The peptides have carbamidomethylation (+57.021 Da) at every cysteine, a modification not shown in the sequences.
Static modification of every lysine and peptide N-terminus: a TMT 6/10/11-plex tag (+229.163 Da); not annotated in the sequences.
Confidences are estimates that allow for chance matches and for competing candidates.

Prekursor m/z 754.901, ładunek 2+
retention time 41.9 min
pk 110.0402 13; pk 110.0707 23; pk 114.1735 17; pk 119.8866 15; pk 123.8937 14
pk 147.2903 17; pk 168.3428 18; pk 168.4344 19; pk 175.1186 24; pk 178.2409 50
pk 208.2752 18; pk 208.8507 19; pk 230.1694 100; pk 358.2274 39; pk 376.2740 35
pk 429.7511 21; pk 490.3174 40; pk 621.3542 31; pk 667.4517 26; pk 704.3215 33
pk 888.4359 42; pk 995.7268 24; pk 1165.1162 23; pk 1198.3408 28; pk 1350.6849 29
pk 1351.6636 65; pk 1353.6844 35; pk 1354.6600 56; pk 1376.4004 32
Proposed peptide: QGCEALMNK
Confidence: 0.99
Theoretical neutral mass: 1507.7893 Da
Matched intensity: 35%
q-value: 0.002
Observed mass: 1507.787 Da
Fragment ions:
  230.1694 tag ion
  888.4359 b6
  490.3174 y2
  358.2274 b1
  376.2740 y1
  704.3215 b4
  621.3542 y3

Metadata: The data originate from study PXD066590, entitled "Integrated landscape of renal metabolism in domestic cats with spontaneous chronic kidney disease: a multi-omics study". Source organism: Felis catus. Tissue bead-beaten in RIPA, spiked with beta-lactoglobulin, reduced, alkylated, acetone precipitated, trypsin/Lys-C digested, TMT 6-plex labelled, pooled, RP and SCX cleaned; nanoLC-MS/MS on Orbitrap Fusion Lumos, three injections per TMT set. Sample details: material: kidney cortex. Enzyme used for proteolysis: trypsin. Data were collected on Orbitrap Fusion Lumos.